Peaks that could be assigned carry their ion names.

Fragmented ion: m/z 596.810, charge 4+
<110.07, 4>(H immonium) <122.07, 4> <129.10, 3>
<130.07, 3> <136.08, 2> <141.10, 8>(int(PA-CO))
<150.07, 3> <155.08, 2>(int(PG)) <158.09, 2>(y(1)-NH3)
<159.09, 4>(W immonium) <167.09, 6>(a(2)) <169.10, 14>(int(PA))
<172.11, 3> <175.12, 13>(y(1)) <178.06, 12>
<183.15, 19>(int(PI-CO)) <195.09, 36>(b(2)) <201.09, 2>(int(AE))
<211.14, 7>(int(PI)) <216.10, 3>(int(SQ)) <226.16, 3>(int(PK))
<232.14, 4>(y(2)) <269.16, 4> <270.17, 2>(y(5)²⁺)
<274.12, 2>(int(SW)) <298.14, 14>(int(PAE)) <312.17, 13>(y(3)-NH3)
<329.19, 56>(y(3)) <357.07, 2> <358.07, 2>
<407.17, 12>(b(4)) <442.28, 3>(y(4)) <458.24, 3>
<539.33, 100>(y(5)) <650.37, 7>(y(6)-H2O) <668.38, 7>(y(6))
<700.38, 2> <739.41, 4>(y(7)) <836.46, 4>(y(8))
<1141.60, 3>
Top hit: GHPDPKLSWSQLGGSPAEPIPGR with an M+1 precursor (very likely, 90%)
Formula: C106H163N31O32; Intensity explained: 88%; Protein: Basal cell adhesion molecule (BCAM, P50895); Protein's organism: Homo sapiens; Observed mass: 2383.211 Da (M+1 peak); Order not fixed by the main ion series: G1-H2, P3-D4, P5-S15

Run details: The sample was taken from Homo sapiens. The protease used was trypsin. The spectra were recorded with HCD fragmentation.